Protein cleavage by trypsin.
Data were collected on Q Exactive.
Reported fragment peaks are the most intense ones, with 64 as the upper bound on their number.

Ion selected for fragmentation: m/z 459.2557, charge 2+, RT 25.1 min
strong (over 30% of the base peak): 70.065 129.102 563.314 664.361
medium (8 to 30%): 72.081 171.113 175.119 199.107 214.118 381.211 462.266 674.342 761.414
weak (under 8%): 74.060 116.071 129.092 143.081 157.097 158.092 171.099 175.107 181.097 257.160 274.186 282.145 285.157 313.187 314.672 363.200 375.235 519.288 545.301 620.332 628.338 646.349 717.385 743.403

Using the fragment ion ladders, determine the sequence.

Precursor m/z = 459.2557, charge = 2+, neutral mass = 916.497 Da.

The y ions, taken from the C-terminus, build up from water plus a proton (19.018):
y1 175.119: +156.101 = R
y2 274.186: +99.067 = V
y3 375.235: +101.049 = T
y4 462.266: +87.031 = S
y5 563.314: +101.048 = T
y6 664.361: +101.047 = T
y7 761.414: +97.053 = P
What remains between the final y ion and the whole peptide (MH+)? 156.09 = maybe R, or G + V; order not shown

These steps get as far as [gap 156.09]PTTSTVR, leaving the gaps open.

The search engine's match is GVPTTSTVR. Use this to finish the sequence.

156.09 = GV (calculated 156.090)
Whole peptide: calculated 916.498 Da, measured 916.497.

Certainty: high
Peak labels: Imm-P (70.065), Imm-V (72.081), Imm-T (74.060), a2 (129.102), b2 (157.097), y1-NH3 (158.092), int(PT-CO) (171.113), y1 (175.119), int(PT-H2O) (181.097), int(PT) (199.107), y2-NH3 (257.160), y2 (274.186), y3 (375.235), y7++ (381.211), y4 (462.266), y5-H2O (545.301), y5 (563.314), y6-H2O (646.349), y6 (664.361), y7 (761.414)